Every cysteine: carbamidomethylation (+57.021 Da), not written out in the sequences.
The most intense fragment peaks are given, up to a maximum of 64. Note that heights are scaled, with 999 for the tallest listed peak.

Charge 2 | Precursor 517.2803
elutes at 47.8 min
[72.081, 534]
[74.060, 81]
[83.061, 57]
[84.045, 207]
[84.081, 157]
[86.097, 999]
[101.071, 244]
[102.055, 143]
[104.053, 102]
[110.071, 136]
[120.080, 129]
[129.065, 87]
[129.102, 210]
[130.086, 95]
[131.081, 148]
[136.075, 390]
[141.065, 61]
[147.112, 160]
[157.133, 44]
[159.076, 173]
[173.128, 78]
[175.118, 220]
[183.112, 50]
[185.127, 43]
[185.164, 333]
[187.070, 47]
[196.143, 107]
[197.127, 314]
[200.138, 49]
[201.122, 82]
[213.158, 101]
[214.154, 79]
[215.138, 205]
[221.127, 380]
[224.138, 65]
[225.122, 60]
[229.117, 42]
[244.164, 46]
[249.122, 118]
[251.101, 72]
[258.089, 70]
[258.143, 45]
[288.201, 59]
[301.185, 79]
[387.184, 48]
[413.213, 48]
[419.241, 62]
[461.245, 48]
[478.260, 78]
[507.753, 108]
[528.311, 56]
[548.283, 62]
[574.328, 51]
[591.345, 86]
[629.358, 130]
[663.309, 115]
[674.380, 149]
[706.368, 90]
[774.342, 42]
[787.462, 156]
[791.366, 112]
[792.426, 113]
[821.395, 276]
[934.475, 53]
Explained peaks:
86.097  immonium L/I
72.081  immonium V
185.164  a2
821.395  y7
175.118  y1
213.158  b2
706.368  y6
591.345  y5
74.060  immonium T
478.260  y4
934.475  y8
Leading candidate: VLDDLTTTR, almost certain, 99%
Modified residues: none | Formula: C43H76N12O17 | Share of listed intensity explained: 32% | Cleavages seen: 6 of 8 | From protein: Keratin 97 (LOC115578798, A0A671TRP5) | Residues: 176-184

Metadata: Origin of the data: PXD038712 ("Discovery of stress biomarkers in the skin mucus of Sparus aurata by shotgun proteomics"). Source species: Sparus aurata. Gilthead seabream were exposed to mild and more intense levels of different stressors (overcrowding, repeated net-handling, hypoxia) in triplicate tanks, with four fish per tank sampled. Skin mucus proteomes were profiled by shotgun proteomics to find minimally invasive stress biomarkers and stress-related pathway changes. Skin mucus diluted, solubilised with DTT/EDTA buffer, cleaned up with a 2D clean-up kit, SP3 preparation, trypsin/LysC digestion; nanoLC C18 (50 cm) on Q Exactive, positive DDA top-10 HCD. Experimental condition: material: skin mucus; treatment: hypoxia. The enzyme used for digestion was trypsin. Data were collected on Q Exactive.